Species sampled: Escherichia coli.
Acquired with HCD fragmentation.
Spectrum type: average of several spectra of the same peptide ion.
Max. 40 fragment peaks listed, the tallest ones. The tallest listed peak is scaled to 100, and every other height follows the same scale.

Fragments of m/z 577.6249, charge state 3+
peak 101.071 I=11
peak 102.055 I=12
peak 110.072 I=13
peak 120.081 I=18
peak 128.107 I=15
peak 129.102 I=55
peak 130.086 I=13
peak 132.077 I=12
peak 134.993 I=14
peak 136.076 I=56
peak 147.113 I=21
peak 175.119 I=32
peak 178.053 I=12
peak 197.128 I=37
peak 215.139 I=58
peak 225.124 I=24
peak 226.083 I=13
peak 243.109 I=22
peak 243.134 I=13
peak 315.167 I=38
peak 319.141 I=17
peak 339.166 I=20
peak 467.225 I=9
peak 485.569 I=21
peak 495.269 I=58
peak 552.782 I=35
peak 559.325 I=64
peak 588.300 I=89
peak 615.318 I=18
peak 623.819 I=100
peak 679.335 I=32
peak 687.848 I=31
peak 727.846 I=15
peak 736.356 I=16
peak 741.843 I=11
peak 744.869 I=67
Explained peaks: 175.12 y1 | 495.27 y8(2+) | 552.78 y9(2+) | 588.30 y10(2+) | 623.82 y11(2+) | 687.85 y12(2+) | 744.87 y13(2+) | 243.13 b2 | 679.34 y12-17(2+) | 736.36 y13-17(2+) | 225.12 b2-18 | 339.17 b3-18 | 467.23 b4-18 | 102.06 a1 | 215.14 a2 | 243.11 int(NQ) | 101.07 Imm-Q
Matches:
1) ELNQAADNLAC[Carbamidomethyl]SLRR, 0.99
Theoretical neutral mass: 1729.8530 Da; Cleavages seen: 7 of 14; Organism: Escherichia coli